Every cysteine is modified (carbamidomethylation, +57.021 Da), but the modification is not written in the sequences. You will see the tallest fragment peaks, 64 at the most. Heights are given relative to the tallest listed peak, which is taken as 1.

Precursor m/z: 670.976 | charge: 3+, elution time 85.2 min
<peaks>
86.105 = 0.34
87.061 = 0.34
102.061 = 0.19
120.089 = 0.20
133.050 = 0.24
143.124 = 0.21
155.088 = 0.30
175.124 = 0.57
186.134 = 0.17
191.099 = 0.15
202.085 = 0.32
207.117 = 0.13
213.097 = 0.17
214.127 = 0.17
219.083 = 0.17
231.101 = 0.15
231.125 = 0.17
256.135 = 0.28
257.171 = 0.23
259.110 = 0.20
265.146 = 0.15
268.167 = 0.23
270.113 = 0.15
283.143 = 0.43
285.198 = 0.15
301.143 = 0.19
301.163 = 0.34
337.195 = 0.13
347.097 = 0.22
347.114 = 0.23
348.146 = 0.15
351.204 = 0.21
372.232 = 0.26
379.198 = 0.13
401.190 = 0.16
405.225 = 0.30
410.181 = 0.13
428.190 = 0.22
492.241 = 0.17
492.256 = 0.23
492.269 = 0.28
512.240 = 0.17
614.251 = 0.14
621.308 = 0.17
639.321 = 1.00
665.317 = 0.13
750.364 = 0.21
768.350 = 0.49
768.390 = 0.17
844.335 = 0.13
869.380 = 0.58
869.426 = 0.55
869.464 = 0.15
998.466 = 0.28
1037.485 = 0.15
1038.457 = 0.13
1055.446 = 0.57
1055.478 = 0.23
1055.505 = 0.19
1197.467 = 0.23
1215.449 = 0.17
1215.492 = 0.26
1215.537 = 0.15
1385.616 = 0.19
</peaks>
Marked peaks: [(175.124, "y1+"), (405.225, "y3+"), (492.256, "y4+"), (639.321, "y5+"), (768.390, "y6+"), (869.426, "y7+"), (998.466, "y8+"), (1055.478, "y9+"), (1215.492, "y10+"), (1385.616, "y12+"), (301.143, "b3+"), (257.171, "y2-NH3+"), (621.308, "y5-H2O+"), (750.364, "y6-H2O+"), (1037.485, "y9-H2O+"), (1038.457, "y9-NH3+"), (1197.467, "y10-H2O+"), (283.143, "b3-H2O+"), (512.240, "b5-NH3+"), (665.317, "p-NH3+++"), (268.167, "internal PGL"), (347.097, "internal CGE"), (428.190, "internal PGLC"), (614.251, "internal PGLCGE")]
Assignment: VSNVEPGLCGETEFSMVR
Confidence: almost certain
Other candidates: none found
Modified residues: only the fixed ones; Molecular formula: C84H135N23O30S2; Backbone bonds with an ion: 11 of 17; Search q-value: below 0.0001

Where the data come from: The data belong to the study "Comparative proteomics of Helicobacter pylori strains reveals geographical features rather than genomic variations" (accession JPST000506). Experimental condition: organism: Helicobacter pylori. Cleaved with trypsin.